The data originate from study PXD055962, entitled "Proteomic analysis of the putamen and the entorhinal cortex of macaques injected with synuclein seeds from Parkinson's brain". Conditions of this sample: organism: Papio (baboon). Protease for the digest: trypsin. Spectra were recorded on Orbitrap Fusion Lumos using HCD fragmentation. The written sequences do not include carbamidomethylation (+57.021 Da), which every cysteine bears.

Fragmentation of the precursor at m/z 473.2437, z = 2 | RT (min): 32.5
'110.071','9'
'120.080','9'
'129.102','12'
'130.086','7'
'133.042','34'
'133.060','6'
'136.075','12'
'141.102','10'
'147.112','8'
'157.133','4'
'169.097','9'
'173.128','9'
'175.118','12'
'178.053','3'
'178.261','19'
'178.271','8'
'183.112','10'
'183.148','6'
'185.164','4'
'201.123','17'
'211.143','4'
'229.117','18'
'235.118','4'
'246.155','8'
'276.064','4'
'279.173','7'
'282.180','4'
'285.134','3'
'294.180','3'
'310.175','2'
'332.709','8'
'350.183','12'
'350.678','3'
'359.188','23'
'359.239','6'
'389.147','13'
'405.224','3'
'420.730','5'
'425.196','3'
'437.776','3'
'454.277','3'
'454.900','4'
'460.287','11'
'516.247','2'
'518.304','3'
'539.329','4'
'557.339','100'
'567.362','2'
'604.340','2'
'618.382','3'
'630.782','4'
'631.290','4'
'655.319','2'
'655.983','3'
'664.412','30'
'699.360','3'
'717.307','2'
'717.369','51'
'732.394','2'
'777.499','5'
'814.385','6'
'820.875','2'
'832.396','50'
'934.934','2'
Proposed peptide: IDCPTLAR [99%]
Modified residues: only the fixed ones | Elemental formula: C39H68N12O13S | Cleavages seen: 7 of 7 | Source protein: Phosphodiesterase (PDE2A, A0A2I3MVC2) | Observed mass: 944.473 Da | Residues the ladder does not order: none
Annotated peaks:
Imm-C(cam)	133.042
y1	175.118
a2	201.123
b2	229.117
y2	246.155
internal-DC	276.064
y5²⁺	279.173
y6-H2O²⁺	350.183
y6-NH3²⁺	350.678
y6²⁺	359.188
y3	359.239
b3	389.147
y4	460.287
y5-H2O	539.329
y5	557.339
y6-H2O	699.360
y6	717.369
y7-H2O	814.385
y7	832.396
Apparently also in the isolation window: APLPLGHIK, 2+, precursor 473.30. Ions: y1 147.112, b2 169.097, b3 282.180, y4 454.277, y5 567.362, y6 664.412, y7 777.499